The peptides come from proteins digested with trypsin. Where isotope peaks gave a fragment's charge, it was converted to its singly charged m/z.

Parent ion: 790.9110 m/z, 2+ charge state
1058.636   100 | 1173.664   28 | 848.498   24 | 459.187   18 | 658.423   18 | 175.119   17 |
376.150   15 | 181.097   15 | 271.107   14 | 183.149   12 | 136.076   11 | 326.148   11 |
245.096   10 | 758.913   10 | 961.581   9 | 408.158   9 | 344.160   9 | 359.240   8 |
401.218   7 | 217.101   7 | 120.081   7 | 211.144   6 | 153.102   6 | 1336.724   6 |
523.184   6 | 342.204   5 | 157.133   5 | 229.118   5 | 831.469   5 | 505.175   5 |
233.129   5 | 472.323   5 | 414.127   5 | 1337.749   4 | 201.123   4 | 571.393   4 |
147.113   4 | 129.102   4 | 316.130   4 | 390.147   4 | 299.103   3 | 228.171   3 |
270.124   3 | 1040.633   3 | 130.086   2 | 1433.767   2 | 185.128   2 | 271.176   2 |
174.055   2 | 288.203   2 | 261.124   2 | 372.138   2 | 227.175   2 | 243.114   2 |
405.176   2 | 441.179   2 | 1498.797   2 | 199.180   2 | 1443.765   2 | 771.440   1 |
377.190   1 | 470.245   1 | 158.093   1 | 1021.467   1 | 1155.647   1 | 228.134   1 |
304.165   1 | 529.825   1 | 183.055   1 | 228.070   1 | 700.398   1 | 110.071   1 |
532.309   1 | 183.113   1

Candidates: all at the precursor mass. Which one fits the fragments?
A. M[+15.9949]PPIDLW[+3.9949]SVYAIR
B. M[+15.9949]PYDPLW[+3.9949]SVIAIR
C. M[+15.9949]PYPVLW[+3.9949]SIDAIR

Best fit: B
The matched b and y ions number 6 for A, 16 for B and 8 for C.

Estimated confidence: 0.90
Fragment ions: 136.076 imm Y; 157.133 IA-CO internal; 158.093 y1-NH3; 175.119 y1; 181.097 b2-CH4SO; 183.149 PL-CO internal; 185.128 IA internal; 211.144 PL internal; 217.101 a2; 233.129 PY-CO internal; 245.096 b2; 261.124 PY internal; 271.176 y2-NH3; 288.203 y2; 304.165 LW[+3.9949] internal; 344.160 b3-CH4SO; 359.240 y3; 376.150 PYD internal; 390.147 b3-H2O; 401.218 PLW[+3.9949] internal; 408.158 b3; 459.187 b4-CH4SO; 472.323 y4; 505.175 b4-H2O; 523.184 b4; 529.825 y9²⁺; 571.393 y5; 658.423 y6; 700.398 PLW[+3.9949]SVI internal; 758.913 prec-CH4SO²⁺; 831.469 y7-NH3; 848.498 y7; 961.581 y8; 1040.633 y9-H2O; 1058.636 y9; 1155.647 y10-H2O; 1173.664 y10; 1336.724 y11; 1433.767 y12